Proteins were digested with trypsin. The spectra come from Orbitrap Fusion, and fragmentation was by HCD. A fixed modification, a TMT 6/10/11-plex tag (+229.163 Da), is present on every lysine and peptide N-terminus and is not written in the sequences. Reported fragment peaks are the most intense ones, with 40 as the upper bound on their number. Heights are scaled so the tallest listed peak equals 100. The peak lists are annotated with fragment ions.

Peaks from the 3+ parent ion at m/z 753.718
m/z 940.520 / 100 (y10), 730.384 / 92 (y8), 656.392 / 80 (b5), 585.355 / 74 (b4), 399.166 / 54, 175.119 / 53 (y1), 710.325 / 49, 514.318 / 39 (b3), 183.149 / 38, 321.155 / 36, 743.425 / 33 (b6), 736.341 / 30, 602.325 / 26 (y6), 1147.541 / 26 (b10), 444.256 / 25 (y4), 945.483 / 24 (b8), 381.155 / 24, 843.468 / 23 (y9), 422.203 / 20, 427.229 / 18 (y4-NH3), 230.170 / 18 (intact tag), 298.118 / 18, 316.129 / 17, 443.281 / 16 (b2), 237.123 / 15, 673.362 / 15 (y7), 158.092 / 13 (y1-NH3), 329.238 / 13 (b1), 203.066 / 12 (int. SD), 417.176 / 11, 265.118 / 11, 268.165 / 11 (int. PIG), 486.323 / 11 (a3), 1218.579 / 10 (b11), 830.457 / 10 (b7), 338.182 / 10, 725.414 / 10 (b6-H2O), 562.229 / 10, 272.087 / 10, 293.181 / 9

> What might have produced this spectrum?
{"VNAAASSDSDATPIGAGTPATR": "99%"}

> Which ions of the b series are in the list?
b1, b2, b3, b4, b5, b6, b7, b8, b10 and b11.

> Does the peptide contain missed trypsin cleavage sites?
It has none.

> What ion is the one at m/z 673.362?
The peak at m/z 673.362 is assigned to y7, which represents the last 7 residues (AGTPATR), charge 1+.

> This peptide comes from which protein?
WD repeat-containing protein 44 (CG31035, Q8IMK1), residues 49 to 70 (not unique: other genes encoding it, 2).